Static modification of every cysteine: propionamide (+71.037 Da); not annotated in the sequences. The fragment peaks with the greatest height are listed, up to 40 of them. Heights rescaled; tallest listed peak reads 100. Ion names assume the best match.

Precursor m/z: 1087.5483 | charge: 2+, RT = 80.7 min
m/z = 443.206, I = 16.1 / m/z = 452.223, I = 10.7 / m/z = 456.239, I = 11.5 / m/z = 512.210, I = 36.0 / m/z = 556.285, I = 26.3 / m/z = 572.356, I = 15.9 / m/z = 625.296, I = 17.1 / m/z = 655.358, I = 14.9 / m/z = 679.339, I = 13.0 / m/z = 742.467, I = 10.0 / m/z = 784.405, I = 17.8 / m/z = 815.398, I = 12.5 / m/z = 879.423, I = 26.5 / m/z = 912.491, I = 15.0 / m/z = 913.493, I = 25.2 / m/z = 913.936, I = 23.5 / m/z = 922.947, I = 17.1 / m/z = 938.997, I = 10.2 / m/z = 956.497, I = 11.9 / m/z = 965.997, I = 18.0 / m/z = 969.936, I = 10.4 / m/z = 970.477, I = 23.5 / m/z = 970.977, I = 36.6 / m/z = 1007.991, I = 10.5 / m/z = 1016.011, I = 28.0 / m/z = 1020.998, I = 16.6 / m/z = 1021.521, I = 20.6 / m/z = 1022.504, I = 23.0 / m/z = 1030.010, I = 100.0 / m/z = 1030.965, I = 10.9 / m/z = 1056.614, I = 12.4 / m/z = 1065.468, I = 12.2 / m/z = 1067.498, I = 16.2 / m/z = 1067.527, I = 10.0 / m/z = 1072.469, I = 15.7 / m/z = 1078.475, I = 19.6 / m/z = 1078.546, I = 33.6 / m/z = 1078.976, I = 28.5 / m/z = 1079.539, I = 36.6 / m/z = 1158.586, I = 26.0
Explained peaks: 556.285 b6; 655.358 b7; 784.405 b8; 912.491 b9; 879.423 b16++; 922.947 b17++; 1030.010 b19++; 913.936 b17-H2O++; 970.477 b18-H2O++; 970.977 b18-NH3++; 1020.998 b19-H2O++; 1078.546 precursor-H2O++
Assignment: AGLGAWVEKPTEQDQFSLTP
Probability: 0.90
Close rivals: none
Modified residues: none | Bond coverage: 7 of 19 | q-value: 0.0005 | Protein: Double-stranded RNA-specific editase 1 (ADARB1, P78563) | Position in protein: 722-741

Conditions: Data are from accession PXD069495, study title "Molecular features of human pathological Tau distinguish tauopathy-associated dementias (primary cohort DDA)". The sample was sourced from Homo sapiens. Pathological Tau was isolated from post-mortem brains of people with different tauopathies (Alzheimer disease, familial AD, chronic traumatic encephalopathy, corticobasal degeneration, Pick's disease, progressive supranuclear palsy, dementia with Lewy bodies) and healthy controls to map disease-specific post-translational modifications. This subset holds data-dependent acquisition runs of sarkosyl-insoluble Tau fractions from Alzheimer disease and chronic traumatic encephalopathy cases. Experimental condition: material: cerebral cortex; clinical group: chronic traumatic encephalopathy; extract: sarkosyl-insoluble fraction. Digest: trypsin. Spectra from timsTOF Pro.